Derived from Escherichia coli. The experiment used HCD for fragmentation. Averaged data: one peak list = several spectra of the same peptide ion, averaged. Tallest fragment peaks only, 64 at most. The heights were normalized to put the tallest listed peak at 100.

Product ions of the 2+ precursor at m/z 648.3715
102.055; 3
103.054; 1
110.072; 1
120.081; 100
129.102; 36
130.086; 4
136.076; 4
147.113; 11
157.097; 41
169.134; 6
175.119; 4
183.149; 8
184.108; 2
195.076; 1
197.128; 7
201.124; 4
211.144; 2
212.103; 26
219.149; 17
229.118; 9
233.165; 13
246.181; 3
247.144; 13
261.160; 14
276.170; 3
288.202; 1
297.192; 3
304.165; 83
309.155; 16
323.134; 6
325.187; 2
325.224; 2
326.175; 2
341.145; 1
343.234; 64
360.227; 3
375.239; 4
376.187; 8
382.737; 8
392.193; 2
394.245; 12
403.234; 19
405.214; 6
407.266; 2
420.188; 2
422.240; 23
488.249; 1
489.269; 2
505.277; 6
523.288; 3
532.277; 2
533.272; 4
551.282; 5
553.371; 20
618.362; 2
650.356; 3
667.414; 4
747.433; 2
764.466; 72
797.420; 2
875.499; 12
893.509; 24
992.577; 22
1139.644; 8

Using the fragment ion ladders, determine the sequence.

The precursor's neutral mass is 1294.728 Da, given m/z 648.3715 and charge 2+.

y fragments, read from the C-terminus, starting with one water and one proton (19.018):
y1 147.113: +128.095 = K
y2 246.181: +99.068 = V
y3 343.234: +97.053 = P
y5 553.371: +210.137 = a mass that would fit L/I + P
y6 667.414: +114.043 = N
y7 764.466: +97.052 = P
y8 893.509: +129.043 = E
y9 992.577: +99.068 = V
y10 1139.644: +147.067 = F
Step from the last y ion to MH+: 156.09 = a mass that would fit R, or G + V

With a proton (1.007) as the starting point, the b ladder from the N-terminus reads:
b(n) 157.097: +156.090 = a mass that would fit R, or G + V
b(n) 304.165: +147.068 = F
b(n) 403.234: +99.069 = V
b(n) 532.277: +129.043 = E

From these steps alone: <gap 156.090>FVEPN<gap 210.137>PVK.

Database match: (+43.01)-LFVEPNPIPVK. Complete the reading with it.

- (+43.01)-L: calculated 156.090, observed 156.090
- PI: calculated 210.137, observed 210.137
Total: 1294.729 Da calculated, 1294.728 Da from the precursor.

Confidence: secure
Fragment assignments: 147.113 [y1 +K], 246.181 [y2 +V], 343.234 [y3 +P], 553.371 [y5 +PI], 667.414 [y6 +N], 764.466 [y7 +P], 382.737 [y7++], 893.509 [y8 +E], 992.577 [y9 +V], 1139.644 [y10 +F], 157.097 [b1 +(+43.01)-L], 304.165 [b2 +F], 403.234 [b3 +V], 532.277 [b4 +E], 130.086 [y1-NH3], 325.224 [y3-H2O], 747.433 [y7-NH3], 875.499 [y8-H2O], 129.102 [a1], 276.170 [a2], 375.239 [a3], 169.134 [internal-PV-CO], 183.149 [internal-PI-CO], 184.108 [internal-PN-CO], 197.128 [internal-PV], 201.124 [internal-VE-CO], 211.144 [internal-PI], 212.103 [internal-PN], 219.149 [internal-FV-CO], 229.118 [internal-VE], 247.144 [internal-FV], 309.155 [internal-PNP], 323.134 [internal-EPN-H2O], 325.187 [internal-NPI], 326.175 [internal-VEP], 341.145 [internal-EPN], 376.187 [internal-FVE], 407.266 [internal-PIPV], 422.240 [internal-PNPI], 618.362 [internal-PNPIPV], 102.055 [imm E], 120.081 [imm F]